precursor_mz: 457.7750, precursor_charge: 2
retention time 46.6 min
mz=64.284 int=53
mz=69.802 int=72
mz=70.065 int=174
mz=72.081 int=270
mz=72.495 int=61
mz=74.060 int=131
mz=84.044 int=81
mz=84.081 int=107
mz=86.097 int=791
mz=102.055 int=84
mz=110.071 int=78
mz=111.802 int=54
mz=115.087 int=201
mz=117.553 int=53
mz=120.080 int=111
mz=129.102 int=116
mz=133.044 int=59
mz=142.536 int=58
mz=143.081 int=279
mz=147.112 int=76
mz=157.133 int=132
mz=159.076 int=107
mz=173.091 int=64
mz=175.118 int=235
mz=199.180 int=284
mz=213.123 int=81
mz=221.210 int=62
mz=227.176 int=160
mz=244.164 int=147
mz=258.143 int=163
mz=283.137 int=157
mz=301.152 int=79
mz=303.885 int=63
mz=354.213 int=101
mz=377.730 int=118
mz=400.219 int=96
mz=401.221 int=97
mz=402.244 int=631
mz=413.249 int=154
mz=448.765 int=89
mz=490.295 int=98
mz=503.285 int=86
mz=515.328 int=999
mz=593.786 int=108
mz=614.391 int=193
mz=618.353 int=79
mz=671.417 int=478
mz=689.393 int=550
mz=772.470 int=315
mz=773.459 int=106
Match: AATGVIGGIR, 0.99
Calculated mass: 913.5345 Da; Mass error: +1.0 ppm; Bonds covered: 6 of 9; Source protein: Serine protease inhibitor A3K (Serpina3k, P07759); Protein positions: 374-383
Peaks accounted for:
175.118,y1
402.244,y4
515.328,y5
614.391,y6
671.417,y7
772.470,y8
143.081,b2
301.152,b4
400.219,b5
377.730,y8-H2O++
413.249,y9-H2O++
283.137,b4-H2O
115.087,a2
448.765,prec-H2O++
159.076,int TG
173.091,int AT
258.143,int TGV
72.081,immonium V
74.060,immonium T
86.097,immonium L/I

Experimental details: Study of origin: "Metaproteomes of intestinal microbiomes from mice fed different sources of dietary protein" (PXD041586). Conditions of this sample: strain: C57BL/6J; material: feces; treatment: 20% casein protein diet. Digestion protease: trypsin. Fragmentation: HCD; instrument: Q Exactive HF.